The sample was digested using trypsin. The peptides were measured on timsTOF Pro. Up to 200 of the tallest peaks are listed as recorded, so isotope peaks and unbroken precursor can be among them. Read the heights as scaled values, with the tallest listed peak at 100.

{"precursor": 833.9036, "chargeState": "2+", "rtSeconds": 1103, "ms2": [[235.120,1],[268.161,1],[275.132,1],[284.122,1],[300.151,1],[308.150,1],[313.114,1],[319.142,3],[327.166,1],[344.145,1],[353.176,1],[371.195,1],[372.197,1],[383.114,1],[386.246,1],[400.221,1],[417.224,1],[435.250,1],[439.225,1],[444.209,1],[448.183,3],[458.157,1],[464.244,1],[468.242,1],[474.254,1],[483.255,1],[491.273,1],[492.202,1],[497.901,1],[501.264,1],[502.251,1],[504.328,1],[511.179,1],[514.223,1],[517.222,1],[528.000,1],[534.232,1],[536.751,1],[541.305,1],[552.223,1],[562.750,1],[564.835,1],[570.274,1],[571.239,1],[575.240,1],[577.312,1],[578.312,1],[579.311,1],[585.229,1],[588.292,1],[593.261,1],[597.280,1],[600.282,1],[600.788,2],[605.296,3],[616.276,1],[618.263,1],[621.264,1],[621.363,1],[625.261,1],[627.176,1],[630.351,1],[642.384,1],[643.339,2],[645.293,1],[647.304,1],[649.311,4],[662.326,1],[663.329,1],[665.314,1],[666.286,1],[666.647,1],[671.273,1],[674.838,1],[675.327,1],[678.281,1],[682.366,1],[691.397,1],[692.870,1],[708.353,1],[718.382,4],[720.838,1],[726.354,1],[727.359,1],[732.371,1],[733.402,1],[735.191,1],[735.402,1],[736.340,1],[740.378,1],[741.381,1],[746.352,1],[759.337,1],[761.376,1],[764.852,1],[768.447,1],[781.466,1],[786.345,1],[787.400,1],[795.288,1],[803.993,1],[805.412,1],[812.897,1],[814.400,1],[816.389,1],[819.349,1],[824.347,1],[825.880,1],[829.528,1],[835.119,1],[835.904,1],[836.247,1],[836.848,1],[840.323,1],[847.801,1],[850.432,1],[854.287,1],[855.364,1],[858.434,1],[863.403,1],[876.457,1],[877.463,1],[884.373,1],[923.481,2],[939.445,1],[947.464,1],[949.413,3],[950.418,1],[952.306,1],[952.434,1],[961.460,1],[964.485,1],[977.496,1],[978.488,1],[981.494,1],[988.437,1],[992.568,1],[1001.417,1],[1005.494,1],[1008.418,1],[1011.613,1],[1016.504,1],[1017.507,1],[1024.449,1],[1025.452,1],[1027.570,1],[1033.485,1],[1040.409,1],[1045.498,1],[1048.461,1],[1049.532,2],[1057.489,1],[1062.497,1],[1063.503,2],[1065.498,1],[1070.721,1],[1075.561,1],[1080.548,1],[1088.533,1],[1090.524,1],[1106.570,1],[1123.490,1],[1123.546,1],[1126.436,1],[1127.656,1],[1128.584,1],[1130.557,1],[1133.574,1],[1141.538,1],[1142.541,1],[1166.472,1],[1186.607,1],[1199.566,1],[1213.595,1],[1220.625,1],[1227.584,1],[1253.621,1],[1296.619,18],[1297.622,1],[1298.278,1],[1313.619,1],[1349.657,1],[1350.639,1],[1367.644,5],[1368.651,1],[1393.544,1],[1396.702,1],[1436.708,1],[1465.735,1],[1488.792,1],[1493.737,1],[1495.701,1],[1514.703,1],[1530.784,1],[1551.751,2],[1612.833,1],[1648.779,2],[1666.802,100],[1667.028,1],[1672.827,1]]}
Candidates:
* DALAPHISAETIEYH, probability 50%
* DALAPHISAETLEYH, probability 50%
The sequence fits with Ile and with Leu.
Peak annotations, taking the likeliest candidate:
mz,ion
300.151,b3+
319.142,y2+
353.176,b4-H2O+
371.195,b4+
372.197,b4+ isotope
448.183,y3+
468.242,b5+
600.282,y10++
605.296,b6+
674.838,b13++
675.327,y12-H2O++
718.382,b7+
787.400,b8-H2O+
805.412,b8+
858.434,b9-H2O+
876.457,b9+
949.413,y8+
950.418,y8+ isotope
977.496,a10+
1005.494,b10+
1062.497,y9+
1088.533,b11-H2O+
1199.566,y10+
1296.619,y11+
1297.622,y11+ isotope
1349.657,y12-H2O+
1367.644,y12+
1368.651,y12+ isotope
1493.737,b14-H2O+
1551.751,y14+